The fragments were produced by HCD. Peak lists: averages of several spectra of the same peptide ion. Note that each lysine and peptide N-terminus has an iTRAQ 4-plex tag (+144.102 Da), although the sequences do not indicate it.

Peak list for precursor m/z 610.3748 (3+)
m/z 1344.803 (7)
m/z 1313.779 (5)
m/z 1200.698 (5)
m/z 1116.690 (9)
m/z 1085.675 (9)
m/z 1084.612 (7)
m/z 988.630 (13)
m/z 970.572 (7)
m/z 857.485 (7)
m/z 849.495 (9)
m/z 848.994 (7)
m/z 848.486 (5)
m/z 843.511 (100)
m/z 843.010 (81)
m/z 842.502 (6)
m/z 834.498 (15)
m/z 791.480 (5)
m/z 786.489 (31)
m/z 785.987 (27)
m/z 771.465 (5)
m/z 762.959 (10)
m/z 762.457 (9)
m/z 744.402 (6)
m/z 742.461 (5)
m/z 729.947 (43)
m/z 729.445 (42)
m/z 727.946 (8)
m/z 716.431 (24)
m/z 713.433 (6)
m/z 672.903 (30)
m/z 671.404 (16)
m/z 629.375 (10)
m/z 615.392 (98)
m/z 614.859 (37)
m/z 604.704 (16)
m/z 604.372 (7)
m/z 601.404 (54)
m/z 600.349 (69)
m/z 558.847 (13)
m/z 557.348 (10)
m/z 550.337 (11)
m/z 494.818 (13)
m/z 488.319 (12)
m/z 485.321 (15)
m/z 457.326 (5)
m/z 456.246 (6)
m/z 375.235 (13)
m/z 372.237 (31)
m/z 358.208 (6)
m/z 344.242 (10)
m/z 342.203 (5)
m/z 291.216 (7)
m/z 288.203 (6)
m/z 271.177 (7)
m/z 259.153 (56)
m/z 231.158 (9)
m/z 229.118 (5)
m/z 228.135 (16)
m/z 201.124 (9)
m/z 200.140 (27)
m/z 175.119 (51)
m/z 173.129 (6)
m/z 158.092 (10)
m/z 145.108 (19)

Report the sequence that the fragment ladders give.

Since the precursor at m/z 610.3748 has charge 3+, its neutral mass is 1828.103 Da.

The y series is read from the C-terminus and starts from water plus a proton (19.018):
y1 175.119: +156.101 = R
y2 288.203: +113.084 = L/I
y3 375.235: +87.032 = S
y4 488.319: +113.084 = L/I
y5 601.404: +113.085 = L/I
y6 716.431: +115.027 = D
y7 988.630: +272.199 = K(+144.10)
y8 1116.690: +128.060 = Q
y10 1344.803: +228.113 = tentatively D + L/I, or E + V, or M + P, order unknown
What remains between the final y ion and the whole peptide (MH+)? 484.31 = residues not identified by this step

b-ion ladder, read starting at the N-terminus, from a single proton (1.007):
b1 259.153: +258.146 = N with the terminal +144.10
b2 372.237: +113.084 = L/I
b3 485.321: +113.084 = L/I
b4 600.349: +115.028 = D
b5 713.433: +113.084 = L/I

Peptide matched to the spectrum: NILDIQKDLLSLR, computed mass 1828.103 Da. Note that the steps do not separate L from I.

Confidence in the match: 99%
Peak identities: y9++ at 615.39 | b4 at 600.35 | b1 at 259.15 | y5 at 601.40 | y1 at 175.12 | y11++ M+1 at 729.95 | y11++ at 729.45 | b8++ at 614.86 | b2 at 372.24 | y12++ M+1 at 786.49 | y10++ at 672.90 | y12++ at 785.99 | y6 at 716.43 | tag ion at 145.11 | p-NH3+++ at 604.70 | b9++ at 671.40 | b3 at 485.32 | y7++ at 494.82 | y8++ at 558.85 | y7 at 988.63 | y3 at 375.24 | y4 at 488.32 | y8-NH3++ at 550.34 | b7++ at 557.35 | b11-H2O++ M+1 at 762.96 | a2 at 344.24 | DIQK internal at 629.38 | y1-NH3 at 158.09 | b11-H2O++ at 762.46 | LS internal at 201.12 | y8 at 1116.69 | a1 at 231.16 | b10++ at 727.95 | p-H2O+++ at 604.37 | y10 at 1344.80 | y2-NH3 at 271.18 | y3-NH3 at 358.21 | b5 at 713.43 | y2 at 288.20 | LS-CO internal at 173.13 | a3 at 457.33 | ILD internal at 342.20 | LD internal at 229.12 | b11++ at 771.47